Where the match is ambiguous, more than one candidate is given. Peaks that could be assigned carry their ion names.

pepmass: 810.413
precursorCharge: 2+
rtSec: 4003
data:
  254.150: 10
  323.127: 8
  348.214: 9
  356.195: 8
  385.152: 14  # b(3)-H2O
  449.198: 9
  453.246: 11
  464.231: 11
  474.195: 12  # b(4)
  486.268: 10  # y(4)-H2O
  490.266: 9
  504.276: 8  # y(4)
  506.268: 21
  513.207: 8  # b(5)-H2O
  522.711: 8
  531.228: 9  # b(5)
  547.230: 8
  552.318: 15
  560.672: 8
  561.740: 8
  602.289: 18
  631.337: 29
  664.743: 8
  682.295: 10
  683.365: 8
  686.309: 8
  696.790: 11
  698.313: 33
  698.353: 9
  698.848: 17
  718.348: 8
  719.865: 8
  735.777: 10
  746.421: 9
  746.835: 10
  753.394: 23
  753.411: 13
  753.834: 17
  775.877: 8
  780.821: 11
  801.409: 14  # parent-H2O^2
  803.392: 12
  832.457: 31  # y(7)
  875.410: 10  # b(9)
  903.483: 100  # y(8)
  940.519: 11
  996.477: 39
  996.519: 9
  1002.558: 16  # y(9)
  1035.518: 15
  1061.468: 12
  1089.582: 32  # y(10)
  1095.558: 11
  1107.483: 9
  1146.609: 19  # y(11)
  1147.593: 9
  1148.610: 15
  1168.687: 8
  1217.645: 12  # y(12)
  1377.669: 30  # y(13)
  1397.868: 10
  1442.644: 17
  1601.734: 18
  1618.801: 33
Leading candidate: EIC(cam)AGSVASLQESIR
Estimated probability: 90%
Monoisotopic mass: 1618.7985 Da
Matched intensity: 34%
Cleavages seen: 9 of 14
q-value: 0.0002
Measured neutral mass: 1618.811 Da
Order taken from the database: E1-I2, L10-Q11, E12-R15

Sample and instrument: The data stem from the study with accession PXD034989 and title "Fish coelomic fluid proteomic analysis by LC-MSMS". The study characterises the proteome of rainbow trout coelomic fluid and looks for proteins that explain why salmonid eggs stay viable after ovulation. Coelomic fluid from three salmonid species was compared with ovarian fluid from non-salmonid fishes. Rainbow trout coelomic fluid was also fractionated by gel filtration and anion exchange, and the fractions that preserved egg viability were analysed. Proteins were cut into peptides with trypsin. Instrument of acquisition: timsTOF Pro.